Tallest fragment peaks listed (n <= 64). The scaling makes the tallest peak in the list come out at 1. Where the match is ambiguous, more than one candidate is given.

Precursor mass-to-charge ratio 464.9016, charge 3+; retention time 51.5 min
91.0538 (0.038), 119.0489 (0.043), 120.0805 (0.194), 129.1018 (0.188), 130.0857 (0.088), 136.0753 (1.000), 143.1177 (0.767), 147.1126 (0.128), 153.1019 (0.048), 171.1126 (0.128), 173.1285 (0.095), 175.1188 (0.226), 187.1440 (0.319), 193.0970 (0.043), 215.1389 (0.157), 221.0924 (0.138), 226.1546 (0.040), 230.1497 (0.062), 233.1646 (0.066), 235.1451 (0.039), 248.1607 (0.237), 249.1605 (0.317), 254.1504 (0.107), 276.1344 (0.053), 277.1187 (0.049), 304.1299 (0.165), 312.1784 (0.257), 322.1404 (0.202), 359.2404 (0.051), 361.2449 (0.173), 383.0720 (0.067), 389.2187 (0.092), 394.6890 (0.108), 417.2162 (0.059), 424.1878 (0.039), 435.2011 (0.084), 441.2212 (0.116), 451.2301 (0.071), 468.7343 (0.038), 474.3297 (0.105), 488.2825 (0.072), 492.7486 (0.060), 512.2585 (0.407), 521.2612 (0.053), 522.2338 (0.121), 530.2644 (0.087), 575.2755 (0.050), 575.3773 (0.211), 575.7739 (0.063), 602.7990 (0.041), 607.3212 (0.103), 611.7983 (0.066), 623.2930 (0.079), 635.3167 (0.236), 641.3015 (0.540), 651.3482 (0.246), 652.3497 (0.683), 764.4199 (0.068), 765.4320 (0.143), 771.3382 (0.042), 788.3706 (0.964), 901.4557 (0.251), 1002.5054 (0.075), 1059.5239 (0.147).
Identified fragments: F immonium 120.0805, Y immonium 136.0753, a2 143.1177, b2-18 153.1019, b2 171.1126, y1 175.1188, int TL-28 187.1440, int YG-28 193.0970, int TL 215.1389, int YG 221.0924, int FE 277.1187, int YGT-18 304.1299, y2 312.1784, int YGT 322.1404, y6^2+ 394.6890, y3 441.2212, y7^2+ 451.2301, y8-18^2+ 492.7486, y4 512.2585, y9-18^2+ 521.2612, y9^2+ 530.2644, y10^2+ 611.7983, y5-18 623.2930, y5 641.3015, y6-17 771.3382, y6 788.3706, y7 901.4557, y8 1002.5054, y9 1059.5239
Possible identities:
1) AVYGTLFEAEHR [99%]
Modified residues: none
Elemental formula: C63H93N17O19
Theoretical neutral mass: 1391.6834 Da
Cleavages seen: 10 of 11
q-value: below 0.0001
Neutral mass: 1391.683 Da
Another precursor seems to contribute: RYDSIKGDGSSITLLTK (4+), giving y1 147.1126, y2 248.1607, y3 361.2449, b3 435.2011, y4 474.3297, b4 522.2338, y5 575.3773, b5 635.3167

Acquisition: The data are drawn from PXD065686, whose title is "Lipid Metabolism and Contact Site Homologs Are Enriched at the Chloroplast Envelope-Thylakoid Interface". The sample derives from Lathyrus oleraceus. Recorded for this sample: material: chloroplast membrane fraction; extract: sucrose gradient membrane fraction, in-gel tryptic digest. Proteolytic enzyme: trypsin. MS instrument: Orbitrap Eclipse.